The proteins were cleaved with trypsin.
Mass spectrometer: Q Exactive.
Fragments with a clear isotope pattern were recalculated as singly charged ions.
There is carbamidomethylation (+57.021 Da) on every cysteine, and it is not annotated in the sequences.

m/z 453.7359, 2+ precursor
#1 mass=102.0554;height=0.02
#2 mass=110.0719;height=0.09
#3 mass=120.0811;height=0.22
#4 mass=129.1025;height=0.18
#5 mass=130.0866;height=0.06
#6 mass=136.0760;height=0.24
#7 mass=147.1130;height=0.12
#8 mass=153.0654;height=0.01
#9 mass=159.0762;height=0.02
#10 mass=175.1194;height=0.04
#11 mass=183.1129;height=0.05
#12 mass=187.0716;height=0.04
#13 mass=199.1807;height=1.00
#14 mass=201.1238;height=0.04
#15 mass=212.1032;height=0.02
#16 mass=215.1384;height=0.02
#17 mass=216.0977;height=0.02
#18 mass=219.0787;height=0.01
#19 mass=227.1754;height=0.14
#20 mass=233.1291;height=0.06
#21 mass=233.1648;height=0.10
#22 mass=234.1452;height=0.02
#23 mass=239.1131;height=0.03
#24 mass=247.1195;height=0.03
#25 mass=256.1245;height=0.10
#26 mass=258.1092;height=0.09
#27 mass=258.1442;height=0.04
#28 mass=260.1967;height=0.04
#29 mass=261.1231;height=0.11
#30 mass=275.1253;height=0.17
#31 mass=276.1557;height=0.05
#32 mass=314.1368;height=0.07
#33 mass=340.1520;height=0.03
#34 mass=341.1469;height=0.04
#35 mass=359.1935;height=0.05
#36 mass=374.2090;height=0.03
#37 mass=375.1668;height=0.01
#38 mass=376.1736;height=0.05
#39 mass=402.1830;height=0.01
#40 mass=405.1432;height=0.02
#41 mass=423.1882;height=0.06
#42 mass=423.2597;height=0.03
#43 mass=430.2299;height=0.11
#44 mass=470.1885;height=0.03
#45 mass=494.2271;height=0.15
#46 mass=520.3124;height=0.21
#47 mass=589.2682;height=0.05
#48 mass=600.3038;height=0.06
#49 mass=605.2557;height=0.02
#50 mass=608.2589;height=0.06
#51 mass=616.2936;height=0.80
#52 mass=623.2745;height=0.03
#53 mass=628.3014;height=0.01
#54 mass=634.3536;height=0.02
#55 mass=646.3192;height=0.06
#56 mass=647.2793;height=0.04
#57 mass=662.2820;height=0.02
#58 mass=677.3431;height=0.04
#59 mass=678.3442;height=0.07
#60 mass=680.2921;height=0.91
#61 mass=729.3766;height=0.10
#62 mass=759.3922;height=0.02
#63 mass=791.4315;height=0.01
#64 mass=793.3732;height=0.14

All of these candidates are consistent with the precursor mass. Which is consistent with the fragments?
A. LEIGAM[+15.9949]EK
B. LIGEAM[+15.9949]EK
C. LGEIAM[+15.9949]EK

Selected: B, LIGEAM[+15.9949]EK.

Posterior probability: 99%
Peak identities: a2 at 199.1807 | y6 at 680.2921 | y6-CH4SO at 616.2936 | y1-H2O at 129.1025 | y4 at 494.2271 | b2 at 227.1754 | y7 at 793.3732 | y1 at 147.1130 | y4-CH4SO at 430.2299 | y7-CH4SO at 729.3766 | int. GEA at 258.1092 | y3 at 423.1882 | y1-NH3 at 130.0866 | y2 at 276.1557 | y3-CH4SO at 359.1935 | y2-H2O at 258.1442 | int. GE at 187.0716 | y5 at 623.2745 | y6-H2O at 662.2820 | immonium E at 102.0554 | int. GEAM[+15.9949] at 405.1432 | y5-H2O at 605.2557 | int. GE-CO at 159.0762 | int. AM[+15.9949] at 219.0787